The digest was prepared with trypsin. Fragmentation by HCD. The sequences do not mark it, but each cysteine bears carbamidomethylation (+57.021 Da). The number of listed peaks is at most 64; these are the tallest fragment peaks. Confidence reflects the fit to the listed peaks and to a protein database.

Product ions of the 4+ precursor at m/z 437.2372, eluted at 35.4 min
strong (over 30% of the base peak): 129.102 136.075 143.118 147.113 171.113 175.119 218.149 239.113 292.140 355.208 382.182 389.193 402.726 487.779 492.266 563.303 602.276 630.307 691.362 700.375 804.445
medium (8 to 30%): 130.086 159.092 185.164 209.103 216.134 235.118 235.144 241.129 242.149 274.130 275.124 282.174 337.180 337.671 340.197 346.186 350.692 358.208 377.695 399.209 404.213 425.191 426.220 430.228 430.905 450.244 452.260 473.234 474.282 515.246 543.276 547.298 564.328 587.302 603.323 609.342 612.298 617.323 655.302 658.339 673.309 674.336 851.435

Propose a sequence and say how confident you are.
#1 [+43.0058]-SKVDEAVAVLQAHHAK 99%

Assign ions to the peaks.
129.102 y1-H2O, 130.086 y1-NH3, 143.118 internal-AV-CO, 147.113 y1, 171.113 internal-AV, 209.103 internal-AH, 218.149 y2, 241.129 b2-H2O, 242.149 internal-LQ, 275.124 internal-HH, 337.671 y6-NH3(2+), 340.197 b3-H2O, 346.186 y6(2+), 355.208 y3, 358.208 b3, 402.726 y7(2+), 450.244 internal-LQAH, 452.260 y8(2+), 473.234 b4, 487.779 y9(2+), 492.266 y4, 563.303 y5, 602.276 b5, 655.302 b6-H2O, 673.309 b6, 674.336 y6-NH3, 691.362 y6, 804.445 y7

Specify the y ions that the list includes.
y1, y2, y3, y4, y5, y6, y7, y8 and y9.

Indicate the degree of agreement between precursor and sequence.
Since the calculated m/z is 437.2378, the error works out to -1.3 ppm.

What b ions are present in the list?
b3, b4, b5 and b6.